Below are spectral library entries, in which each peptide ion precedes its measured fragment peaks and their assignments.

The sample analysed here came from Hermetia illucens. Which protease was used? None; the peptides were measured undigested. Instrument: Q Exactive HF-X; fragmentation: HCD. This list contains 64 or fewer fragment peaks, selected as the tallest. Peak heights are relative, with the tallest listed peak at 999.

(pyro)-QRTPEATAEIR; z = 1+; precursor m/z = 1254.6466
122.056	35	?
126.055	19	?
132.731	19	?
134.508	39	?
137.399	28	?
137.508	38	?
138.055	43	?
139.400	182	?
139.414	39	?
139.512	19	?
143.071	16	?
168.066	17	?
175.119	40	y1
186.076	28	?
204.087	27	?
216.142	41	?
216.169	120	?
268.141	26	b2
288.203	48	y2
298.140	22	int(PEA)
369.190	38	b3
501.172	37	?
571.324	25	y5-18
578.258	18	b5-17
595.281	50	b5
627.828	45	?
628.326	22	?
660.369	239	y6
704.250	22	?
767.368	20	b7
776.268	51	?
803.374	23	?
838.410	35	b8
886.464	109	y8
923.425	31	?
939.466	41	?
943.486	32	?
967.449	295	b9
969.502	70	y9-18
979.348	106	?
985.459	36	?
987.510	69	y9
1036.519	18	?
1052.536	22	a10
1054.519	147	?
1080.531	137	b10
1097.570	21	?
1098.544	986	?
1150.585	69	?
1164.422	23	?
1166.599	64	?
1168.598	45	?
1176.583	40	?
1182.432	27	?
1192.605	112	?
1193.599	150	?
1194.612	488	?
1210.620	999	?
1212.622	369	?
1218.617	33	?
1219.613	74	?
1220.597	54	?
1236.636	575	precursor-18
1237.620	897	precursor-17
Match confidence: very high, 99%

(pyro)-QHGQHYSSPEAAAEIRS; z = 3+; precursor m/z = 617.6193
129.103	258	?
136.076	441	immonium Y
138.055	126	?
143.081	98	int(AA)
156.077	75	?
168.066	73	?
185.092	107	int(SP)
186.076	88	?
199.108	348	int(PE-28)
204.088	94	?
213.124	113	?
215.913	296	?
215.937	113	?
221.103	177	a2
227.103	487	int(PE)
230.114	70	?
244.130	69	y4-17^2+
249.099	303	b2
272.125	216	int(SSP)
286.123	77	b5^2+
288.203	70	?
298.140	320	int(PEA)
298.177	68	?
323.147	86	int(HGQ)
353.656	90	?
367.653	134	b6^2+
375.235	560	y3
402.164	149	b7-18^2+
411.170	134	b7^2+
413.240	97	?
414.244	275	?
434.179	248	b4
436.677	230	?
445.682	374	b8-18^2+
454.687	136	b8^2+
472.250	124	y9^2+
494.209	103	b9-18^2+
504.279	304	y4
543.241	281	a5
553.736	119	?
554.231	71	?
567.733	242	b10^2+
571.238	634	b5
575.316	731	y5
582.295	129	?
599.317	558	?
600.330	101	?
603.248	101	b11^2+
630.358	88	?
646.353	789	y6
706.307	149	a6
717.390	999	y7
734.301	272	b6
803.319	166	b7-18
821.329	92	b7
828.424	156	y8-18
846.432	377	y8
872.348	314	?
890.356	515	b8-18
908.363	275	b8
943.484	340	y9
1030.516	85	y10
1117.562	98	?
1134.453	79	b10
Match confidence: very high, 99%